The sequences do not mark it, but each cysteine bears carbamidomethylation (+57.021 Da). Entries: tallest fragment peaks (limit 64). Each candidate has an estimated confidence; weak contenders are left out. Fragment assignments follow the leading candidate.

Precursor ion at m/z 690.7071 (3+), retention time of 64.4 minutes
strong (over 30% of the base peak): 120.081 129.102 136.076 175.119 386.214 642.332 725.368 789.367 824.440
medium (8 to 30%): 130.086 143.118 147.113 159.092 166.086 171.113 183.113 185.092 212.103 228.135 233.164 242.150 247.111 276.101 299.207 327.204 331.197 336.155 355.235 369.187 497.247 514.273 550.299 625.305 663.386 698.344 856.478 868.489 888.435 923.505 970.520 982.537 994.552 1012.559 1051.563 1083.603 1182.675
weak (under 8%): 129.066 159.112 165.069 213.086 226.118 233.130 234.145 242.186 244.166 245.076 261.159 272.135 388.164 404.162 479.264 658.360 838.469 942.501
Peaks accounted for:
y1 175.119
y3 386.214
y4 514.273
y5 642.332
y6 789.367
y7 888.435
b2 242.186
b3 299.207
b8 856.478
b10 1012.559
b11 1083.603
b12 1182.675
y2-NH3 272.135
y3-NH3 369.187
y4-NH3 497.247
y5-NH3 625.305
y6-CH4SO 725.368
y7-CH4SO 824.440
y8-CH4SO 923.505
y10-CH4SO 1051.563
b8-H2O 838.469
b10-H2O 994.552
int. VGA 228.135
int. VGAV 327.204
int. M[Oxidation]QQ 404.162
Hits:
1) IKGLLDESVGAVVM[Oxidation]QQPNR (confidence 0.98)
Formula: C88H152N26O29S
Calculated monoisotopic mass: 2069.0939 Da
Explained intensity: 50%
Bond coverage: 11 of 18
Protein match: Glycine cleavage system P protein, subunit 1 (gcvP1, Q73M84)
Organism: Treponema denticola
Stretches of unproven order: I1-K2, L4-S8, V9-G10, P17-N18

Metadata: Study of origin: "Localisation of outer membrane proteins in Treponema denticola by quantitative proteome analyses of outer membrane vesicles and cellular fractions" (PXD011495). Derived from Treponema denticola ATCC 35405. Sample conditions: strain: ATCC 35405. Protease for the digest: trypsin. Note that the instrument was Q Exactive.